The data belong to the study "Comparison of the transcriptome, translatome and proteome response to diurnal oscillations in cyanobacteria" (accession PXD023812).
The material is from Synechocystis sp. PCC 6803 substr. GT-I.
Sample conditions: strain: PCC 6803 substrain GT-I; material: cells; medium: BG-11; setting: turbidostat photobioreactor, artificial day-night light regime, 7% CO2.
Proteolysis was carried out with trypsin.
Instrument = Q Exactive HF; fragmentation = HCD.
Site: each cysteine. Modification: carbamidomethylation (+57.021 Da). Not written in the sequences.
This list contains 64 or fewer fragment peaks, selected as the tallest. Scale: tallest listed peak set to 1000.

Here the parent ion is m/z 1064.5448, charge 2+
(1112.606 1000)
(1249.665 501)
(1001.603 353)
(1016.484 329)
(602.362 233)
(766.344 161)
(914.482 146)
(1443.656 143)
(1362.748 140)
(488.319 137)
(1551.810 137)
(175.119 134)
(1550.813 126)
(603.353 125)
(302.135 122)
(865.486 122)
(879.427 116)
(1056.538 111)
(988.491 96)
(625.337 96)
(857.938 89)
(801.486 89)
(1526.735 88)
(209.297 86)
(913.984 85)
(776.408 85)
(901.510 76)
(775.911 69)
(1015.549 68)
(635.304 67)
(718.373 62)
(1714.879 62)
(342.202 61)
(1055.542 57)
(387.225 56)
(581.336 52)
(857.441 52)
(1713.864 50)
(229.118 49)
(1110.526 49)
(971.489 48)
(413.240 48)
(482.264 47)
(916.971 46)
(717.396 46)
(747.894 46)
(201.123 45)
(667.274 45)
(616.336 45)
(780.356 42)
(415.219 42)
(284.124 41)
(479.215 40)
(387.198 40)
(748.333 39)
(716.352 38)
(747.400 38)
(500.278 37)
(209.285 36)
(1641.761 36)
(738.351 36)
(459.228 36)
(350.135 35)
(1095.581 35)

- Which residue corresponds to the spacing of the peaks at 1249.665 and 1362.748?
  With a residue mass of 113.084, leucine or isoleucine (L/I) matches the gap of 113.083.

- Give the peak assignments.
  [(1112.606, "y10"), (1249.665, "y11"), (1016.484, "b9"), (602.362, "y5"), (766.344, "b7"), (914.482, "y16^2 isotope"), (1362.748, "y12"), (488.319, "y4"), (1551.810, "y14 isotope"), (175.119, "y1"), (1550.813, "y14"), (302.135, "b3"), (879.427, "b8"), (988.491, "a9"), (625.337, "y11^2"), (857.938, "y15^2 isotope"), (1526.735, "b14"), (913.984, "y16^2"), (776.408, "y14^2 isotope"), (901.510, "y8"), (775.911, "y14^2"), (1015.549, "y9"), (635.304, "b6"), (1714.879, "y15 isotope"), (1055.542, "prec-H2O^2"), (387.225, "a4"), (857.441, "y15^2"), (1713.864, "y15"), (229.118, "internal DL"), (971.489, "y17^2"), (717.396, "y6"), (201.123, "internal TV"), (616.336, "y11-H2O^2"), (415.219, "b4"), (284.124, "b3-H2O"), (479.215, "internal SDLY"), (748.333, "b7-H2O"), (747.400, "y13^2"), (738.351, "a7"), (1095.581, "y10-NH3")]

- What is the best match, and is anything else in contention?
  VSDLYGMIHPNALN[Deamidated]NLTVR
Confidence: 95%
Next best: none close